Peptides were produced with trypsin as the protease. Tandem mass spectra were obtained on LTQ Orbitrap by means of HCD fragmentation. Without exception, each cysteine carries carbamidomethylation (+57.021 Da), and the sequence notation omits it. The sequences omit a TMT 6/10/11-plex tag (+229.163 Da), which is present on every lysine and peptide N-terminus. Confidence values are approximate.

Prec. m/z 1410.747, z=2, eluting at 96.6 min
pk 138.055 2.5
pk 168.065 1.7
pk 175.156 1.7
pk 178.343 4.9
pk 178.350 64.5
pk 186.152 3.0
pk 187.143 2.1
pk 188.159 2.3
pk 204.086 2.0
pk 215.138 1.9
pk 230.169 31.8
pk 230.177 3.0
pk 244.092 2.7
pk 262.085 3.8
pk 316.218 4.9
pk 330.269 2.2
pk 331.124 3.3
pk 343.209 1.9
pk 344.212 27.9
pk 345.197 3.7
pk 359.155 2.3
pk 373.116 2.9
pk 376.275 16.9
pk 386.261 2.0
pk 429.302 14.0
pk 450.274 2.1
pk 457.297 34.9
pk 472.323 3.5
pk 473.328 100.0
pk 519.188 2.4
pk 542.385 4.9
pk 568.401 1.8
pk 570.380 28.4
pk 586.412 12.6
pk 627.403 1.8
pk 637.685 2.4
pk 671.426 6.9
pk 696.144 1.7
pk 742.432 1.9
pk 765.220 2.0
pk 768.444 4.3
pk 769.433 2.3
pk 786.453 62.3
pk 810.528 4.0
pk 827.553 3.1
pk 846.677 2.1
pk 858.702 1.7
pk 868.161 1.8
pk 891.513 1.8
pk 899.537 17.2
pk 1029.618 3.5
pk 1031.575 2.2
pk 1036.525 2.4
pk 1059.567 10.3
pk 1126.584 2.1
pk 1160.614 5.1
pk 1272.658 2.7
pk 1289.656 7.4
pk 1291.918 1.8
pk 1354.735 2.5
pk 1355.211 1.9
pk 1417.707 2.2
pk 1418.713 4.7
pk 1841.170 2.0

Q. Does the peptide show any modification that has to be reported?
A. No, none to report.

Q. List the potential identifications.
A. NLITDICTEQCTLSDQLLPK (secure)

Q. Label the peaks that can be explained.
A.
- 376.275: y1
- 473.328: y2
- 586.412: y3
- 827.553: y5
- 1029.618: y7
- 344.212: b1
- 457.297: b2
- 570.380: b3
- 671.426: b4
- 786.453: b5
- 899.537: b6
- 1059.567: b7
- 1160.614: b8
- 1289.656: b9
- 1417.707: b10
- 568.401: y3-H2O
- 810.528: y5-NH3
- 768.444: b5-H2O
- 769.433: b5-NH3
- 316.218: a1
- 429.302: a2
- 542.385: a3
- 1031.575: a7
- 187.143: internal-IT-CO
- 215.138: internal-IT
- 244.092: internal-DQ
- 262.085: internal-CT
- 331.124: internal-SDQ
- 359.155: internal-TEQ
- 519.188: internal-CTEQ
- 230.169: tag ion

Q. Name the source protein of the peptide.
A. Nck-associated protein 1 (NCKAP1, Q9Y2A7, Homo sapiens), residues 612 to 631; the same sequence is also encoded elsewhere (other genes: 1).

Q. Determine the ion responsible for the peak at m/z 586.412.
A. m/z 586.412 represents y3, namely the last 3 residues (LPK), charge 1+.